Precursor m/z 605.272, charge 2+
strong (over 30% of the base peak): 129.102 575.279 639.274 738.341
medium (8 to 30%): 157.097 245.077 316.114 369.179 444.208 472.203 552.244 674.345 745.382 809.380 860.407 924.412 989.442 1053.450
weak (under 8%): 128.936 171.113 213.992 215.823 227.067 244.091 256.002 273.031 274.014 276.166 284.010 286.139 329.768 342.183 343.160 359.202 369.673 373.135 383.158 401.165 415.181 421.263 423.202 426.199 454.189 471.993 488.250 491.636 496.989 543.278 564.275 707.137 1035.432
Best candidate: GVEDAVSEM[Oxidation]TR, very high
Formula: C47H80N14O21S
Calculated monoisotopic mass: 1208.5343 Da
Backbone bonds with an ion: 9 of 10
Taxon: Homo sapiens
Residues whose order the peaks leave open: G1-V2
Assigned peaks: 129.102 [a2]; 157.097 [b2]; 171.113 [int AV]; 227.067 [int ED-H2O]; 245.077 [int ED]; 276.166 [y2]; 286.139 [b3]; 316.114 [int EDA]; 359.202 [y3-CH4SO]; 369.673 [y6 2+]; 383.158 [b4-H2O]; 401.165 [b4]; 415.181 [int VEDA]; 423.202 [y3]; 444.208 [a5]; 454.189 [b5-H2O]; 472.203 [b5]; 552.244 [y4]; 575.279 [y5-CH4SO]; 639.274 [y5]; 674.345 [y6-CH4SO]; 738.341 [y6]; 745.382 [y7-CH4SO]; 809.380 [y7]; 860.407 [y8-CH4SO]; 924.412 [y8]; 1035.432 [b10]; 1053.450 [y9]

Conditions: Species sampled: Homo sapiens. The spectra were recorded with HCD fragmentation.